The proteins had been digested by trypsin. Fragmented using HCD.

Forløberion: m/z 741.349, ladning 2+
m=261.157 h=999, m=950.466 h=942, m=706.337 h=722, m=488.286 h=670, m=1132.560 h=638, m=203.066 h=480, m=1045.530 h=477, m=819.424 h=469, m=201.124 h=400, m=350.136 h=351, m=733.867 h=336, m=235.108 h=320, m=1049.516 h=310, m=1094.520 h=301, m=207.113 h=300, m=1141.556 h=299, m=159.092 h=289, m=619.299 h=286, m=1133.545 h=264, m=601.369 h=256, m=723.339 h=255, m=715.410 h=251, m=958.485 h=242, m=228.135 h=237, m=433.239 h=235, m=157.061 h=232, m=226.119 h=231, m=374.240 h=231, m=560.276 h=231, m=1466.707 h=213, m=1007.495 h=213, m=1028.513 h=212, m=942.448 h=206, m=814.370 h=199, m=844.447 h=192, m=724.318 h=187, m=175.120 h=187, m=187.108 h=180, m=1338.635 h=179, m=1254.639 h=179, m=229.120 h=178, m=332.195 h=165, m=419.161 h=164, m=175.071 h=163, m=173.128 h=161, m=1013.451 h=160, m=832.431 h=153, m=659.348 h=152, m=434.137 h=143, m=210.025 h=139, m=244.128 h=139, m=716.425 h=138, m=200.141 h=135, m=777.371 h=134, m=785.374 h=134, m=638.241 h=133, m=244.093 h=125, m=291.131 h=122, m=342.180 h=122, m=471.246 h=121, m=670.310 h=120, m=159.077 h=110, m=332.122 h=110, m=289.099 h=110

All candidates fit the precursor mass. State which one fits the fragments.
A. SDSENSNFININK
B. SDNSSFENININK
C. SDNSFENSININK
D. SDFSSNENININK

Candidate D. Matched b and y fragment ions: 5 for A, 8 for B, 5 for C and 12 for D.

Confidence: almost certain, 99%
Assignments: y2 at 261.157, y3 at 374.240, y4 at 488.286, y5 at 601.369, y6 at 715.410, y7 at 844.447, y8 at 958.485, y9 at 1045.530, y10 at 1132.560, b2 at 203.066, b3 at 350.136, b6 at 638.241, y2-NH3 at 244.128, y9-NH3 at 1028.513, b3-H2O at 332.122, b4-H2O at 419.161, a2 at 175.071, int. NIN at 342.180